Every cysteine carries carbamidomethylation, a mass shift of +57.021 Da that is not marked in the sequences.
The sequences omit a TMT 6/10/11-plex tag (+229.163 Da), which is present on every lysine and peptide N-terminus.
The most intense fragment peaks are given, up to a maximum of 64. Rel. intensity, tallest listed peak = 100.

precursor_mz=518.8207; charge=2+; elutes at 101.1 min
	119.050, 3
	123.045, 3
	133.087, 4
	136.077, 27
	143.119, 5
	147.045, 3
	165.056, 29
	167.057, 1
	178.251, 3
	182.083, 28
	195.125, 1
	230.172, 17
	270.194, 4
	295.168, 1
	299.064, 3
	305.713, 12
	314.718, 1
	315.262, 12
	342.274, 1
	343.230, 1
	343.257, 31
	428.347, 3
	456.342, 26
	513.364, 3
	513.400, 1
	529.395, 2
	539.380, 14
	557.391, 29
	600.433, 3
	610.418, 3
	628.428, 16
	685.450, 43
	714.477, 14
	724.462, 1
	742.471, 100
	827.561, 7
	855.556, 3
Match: IITAGGIY (0.99)
Theoretical neutral mass: 1035.6167 Da | Mass error: +9.7 ppm | Bond coverage: 7 of 7 | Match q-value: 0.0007 | Termini: one end was not made by the enzyme | Order taken from the database: none
Fragment annotation: 742.471 = b6, 685.450 = b5, 343.257 = b1, 557.391 = b3, 182.083 = y1, 136.077 = Y immonium, 456.342 = b2, 230.172 = tag ion, 628.428 = b4, 539.380 = b3-18, 714.477 = a6, 315.262 = a1, 827.561 = a7, 610.418 = b4-18, 428.347 = a2, 855.556 = b7, 600.433 = a4, 529.395 = a3, 295.168 = y2, 724.462 = b6-18

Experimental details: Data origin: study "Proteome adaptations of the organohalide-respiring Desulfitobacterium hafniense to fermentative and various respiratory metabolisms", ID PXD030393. The sample under study is from Desulfitobacterium hafniense DCB-2. Sample conditions: strain: DCB-2; material: cells; extract: OFF-Gel peptide fraction; fraction: 06. Proteins were digested with trypsin. Instrument and fragmentation method: Orbitrap Fusion Lumos, HCD.